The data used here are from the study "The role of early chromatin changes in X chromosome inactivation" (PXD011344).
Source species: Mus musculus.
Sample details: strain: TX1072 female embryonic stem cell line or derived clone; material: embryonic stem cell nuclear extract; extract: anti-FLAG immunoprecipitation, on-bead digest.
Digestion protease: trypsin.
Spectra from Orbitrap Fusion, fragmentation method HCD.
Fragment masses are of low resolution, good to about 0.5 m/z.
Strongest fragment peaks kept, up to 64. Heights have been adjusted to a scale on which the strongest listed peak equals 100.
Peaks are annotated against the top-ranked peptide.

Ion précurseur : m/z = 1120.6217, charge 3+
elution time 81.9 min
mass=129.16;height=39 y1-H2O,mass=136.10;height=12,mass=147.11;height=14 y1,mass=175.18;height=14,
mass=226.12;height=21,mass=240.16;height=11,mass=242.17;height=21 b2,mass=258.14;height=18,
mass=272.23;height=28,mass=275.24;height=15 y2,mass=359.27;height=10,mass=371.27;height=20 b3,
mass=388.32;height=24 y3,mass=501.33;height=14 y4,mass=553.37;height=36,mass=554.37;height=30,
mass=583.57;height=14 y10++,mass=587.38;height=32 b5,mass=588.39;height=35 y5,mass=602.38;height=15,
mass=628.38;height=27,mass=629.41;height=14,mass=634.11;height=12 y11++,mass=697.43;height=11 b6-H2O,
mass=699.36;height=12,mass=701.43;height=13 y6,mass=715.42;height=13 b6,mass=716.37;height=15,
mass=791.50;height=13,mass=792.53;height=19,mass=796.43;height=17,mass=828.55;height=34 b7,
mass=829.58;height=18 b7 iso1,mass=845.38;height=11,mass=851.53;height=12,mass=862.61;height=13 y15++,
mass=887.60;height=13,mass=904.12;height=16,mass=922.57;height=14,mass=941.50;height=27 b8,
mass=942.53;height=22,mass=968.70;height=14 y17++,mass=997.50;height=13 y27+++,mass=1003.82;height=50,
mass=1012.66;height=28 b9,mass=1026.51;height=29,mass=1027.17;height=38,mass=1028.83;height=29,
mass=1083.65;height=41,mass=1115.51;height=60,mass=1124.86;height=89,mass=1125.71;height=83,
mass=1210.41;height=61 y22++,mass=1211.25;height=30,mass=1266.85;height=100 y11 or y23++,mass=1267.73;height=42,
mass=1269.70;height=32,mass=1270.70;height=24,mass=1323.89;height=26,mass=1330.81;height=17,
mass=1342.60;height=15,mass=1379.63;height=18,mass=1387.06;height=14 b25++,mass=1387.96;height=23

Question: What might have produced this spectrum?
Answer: LKETDQILAINGQVLDQTITHQQAISILQK
Match confidence: 0.99

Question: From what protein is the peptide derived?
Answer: Multiple PDZ domain protein (Mpdz, Q8VBX6), residues 183 to 212.

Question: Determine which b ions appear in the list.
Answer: b2, b3, b5, b6, b7, b8, b9 and b25.

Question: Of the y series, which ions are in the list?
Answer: y1, y2, y3, y4, y5, y6, y10, y11, y15, y17, y22 and y27.

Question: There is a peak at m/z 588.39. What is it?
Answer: Ion: y5. m/z: 588.39. Corresponds to the last 5 residues (SILQK), charge 1+.